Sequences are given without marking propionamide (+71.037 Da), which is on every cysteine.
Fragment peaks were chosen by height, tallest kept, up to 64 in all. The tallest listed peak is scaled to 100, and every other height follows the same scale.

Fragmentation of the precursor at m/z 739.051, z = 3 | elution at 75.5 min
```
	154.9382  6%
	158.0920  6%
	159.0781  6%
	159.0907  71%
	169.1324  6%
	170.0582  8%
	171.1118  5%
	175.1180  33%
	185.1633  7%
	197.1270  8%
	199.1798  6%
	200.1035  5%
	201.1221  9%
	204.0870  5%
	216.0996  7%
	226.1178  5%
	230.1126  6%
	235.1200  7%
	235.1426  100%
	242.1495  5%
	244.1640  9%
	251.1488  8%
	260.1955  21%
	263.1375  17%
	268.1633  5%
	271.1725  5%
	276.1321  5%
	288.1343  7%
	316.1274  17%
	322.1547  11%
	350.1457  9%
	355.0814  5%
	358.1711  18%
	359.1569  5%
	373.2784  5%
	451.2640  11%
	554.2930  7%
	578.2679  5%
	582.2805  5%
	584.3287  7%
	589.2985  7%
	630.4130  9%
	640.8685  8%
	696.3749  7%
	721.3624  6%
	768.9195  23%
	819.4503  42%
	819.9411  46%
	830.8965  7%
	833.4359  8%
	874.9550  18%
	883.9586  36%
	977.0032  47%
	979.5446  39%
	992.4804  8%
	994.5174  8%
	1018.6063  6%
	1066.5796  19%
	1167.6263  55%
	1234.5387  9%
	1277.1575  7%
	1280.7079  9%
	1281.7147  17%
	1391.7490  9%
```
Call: VYWETGAQITSPHDKEILK (prob. 0.99)
Formula: C101H155N25O31
Theoretical neutral mass: 2214.1321 Da
Share of listed intensity explained: 67%
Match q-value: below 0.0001
Protein match: Glucose 1,6-bisphosphate synthase (PGM2L1, Q6PCE3)
Protein positions: 186-204
Taxon: Homo sapiens
Precursor neutral mass: 2214.131 Da
Residues whose order the peaks leave open: V1-Y2, G6-Q8, P12-D14, K15-E16, L18-K19
Fragment matches: [(260.20, "y2"), (373.28, "y3"), (630.41, "y5"), (979.54, "y8"), (1066.58, "y9"), (1167.63, "y10"), (584.33, "y10++"), (1280.71, "y11"), (640.87, "y11++"), (768.92, "y14++"), (819.45, "y15++"), (883.96, "y16++"), (977.00, "y17++"), (263.14, "b2"), (578.27, "b4"), (1391.75, "y12-NH3"), (696.37, "y12-NH3++"), (874.96, "y16-H2O++"), (235.14, "a2"), (200.10, "int(AQ)"), (230.11, "int(TGA)"), (242.15, "int(QI)"), (288.13, "int(WE-CO)"), (316.13, "int(WE)"), (322.15, "int(YW-CO)"), (350.15, "int(YW)"), (358.17, "int(TGAQ)"), (359.16, "int(ETGA)"), (159.09, "immonium W")]

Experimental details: The analysed material came from Homo sapiens. Peptides were generated by digestion with trypsin. How were the spectra acquired? On Q Exactive HF, using HCD.